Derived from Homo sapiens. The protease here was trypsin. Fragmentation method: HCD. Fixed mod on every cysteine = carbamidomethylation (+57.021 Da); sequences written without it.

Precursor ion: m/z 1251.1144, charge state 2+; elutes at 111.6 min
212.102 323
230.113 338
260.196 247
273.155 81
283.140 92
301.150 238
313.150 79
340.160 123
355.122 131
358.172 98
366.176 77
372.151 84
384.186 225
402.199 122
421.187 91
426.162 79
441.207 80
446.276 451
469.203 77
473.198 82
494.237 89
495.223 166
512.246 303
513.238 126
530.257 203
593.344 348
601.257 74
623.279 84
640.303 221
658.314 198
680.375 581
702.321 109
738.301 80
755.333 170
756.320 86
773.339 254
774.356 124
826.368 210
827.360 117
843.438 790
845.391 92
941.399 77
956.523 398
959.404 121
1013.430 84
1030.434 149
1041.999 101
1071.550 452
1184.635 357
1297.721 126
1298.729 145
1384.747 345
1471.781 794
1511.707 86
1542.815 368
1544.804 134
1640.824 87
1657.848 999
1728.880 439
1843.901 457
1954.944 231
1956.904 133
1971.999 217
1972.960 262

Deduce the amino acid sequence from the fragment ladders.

The precursor has m/z 1251.1144 and charge 2+, which gives a neutral mass of 2500.214 Da.

y series, reading in from the C-terminus, initial value water plus a proton (19.018):
y2 260.196: +241.178 = tentatively K + L/I, order unknown
y3 446.276: +186.080 = W
y4 593.344: +147.068 = F
y5 680.375: +87.031 = S
y6 843.438: +163.063 = Y
y7 956.523: +113.085 = L/I
y8 1071.550: +115.027 = D
y9 1184.635: +113.085 = L/I
y10 1297.721: +113.086 = L/I
y11 1384.747: +87.026 = S
y12 1471.781: +87.034 = S
y13 1542.815: +71.034 = A
y14 1657.848: +115.033 = possibly D
y15 1728.880: +71.032 = A
y16 1843.901: +115.021 = D
MH+ minus the last y ion: 657.32 = a gap that this step does not resolve

b ions, from the N-terminus, starting at a proton (1.007):
b? 230.113: +229.106 = tentatively Q + T, order unknown
b? 301.150: +71.037 = A
b? 402.199: +101.049 = T
b? 530.257: +128.058 = Q
b? 658.314: +128.057 = Q
b? 773.339: +115.025 = D
b? 959.404: +186.065 = tentatively W, or A + D, or E + G, order unknown
b? 1030.434: +71.030 = A

What the steps support is [gap 229.106]ATQQDA[gap 115.033]ASSLLDLYSFW[gap 241.178]; they leave the rest open. Mass does not tell L from I, so L stands for either.

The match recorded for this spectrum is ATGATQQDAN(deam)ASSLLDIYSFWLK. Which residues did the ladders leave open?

Gap 229.106 -> ATG (229.106)
Gap 115.033 -> N(deam) (115.027)
Gap 241.178 -> LK (241.179)
The whole peptide comes to 2500.212 Da, against 2500.214 measured.

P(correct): 99%
Peaks accounted for: y14 (1657.848); y12 (1471.781); y6 (843.438); y5 (680.375); y16 (1843.901); y8 (1071.550); y3 (446.276); y15 (1728.880); y7 (956.523); y13 (1542.815); y9 (1184.635); y4 (593.344); y11 (1384.747); b3 (230.113); b3-H2O (212.102); b6-H2O (512.246); b8 (773.339); y2 (260.196); b4 (301.150); y17-NH3 (1954.944); b5-H2O (384.186); b7-H2O (640.303); b9-H2O (826.368); b6 (530.257); b7 (658.314); b8-H2O (755.333); b11 (1030.434); y10 M+1 (1298.729); y10 (1297.721); int(TQQ-H2O) (340.160); b5 (402.199); b10 (959.404); y18-NH3++ (1041.999); int(TQQ) (358.172); b4-H2O (283.140); int(SFW) (421.187); y14-NH3 (1640.824); b8-NH3 (756.320); int(QQD) (372.151); int(TQQD) (473.198); a4 (273.155); b10-H2O (941.399)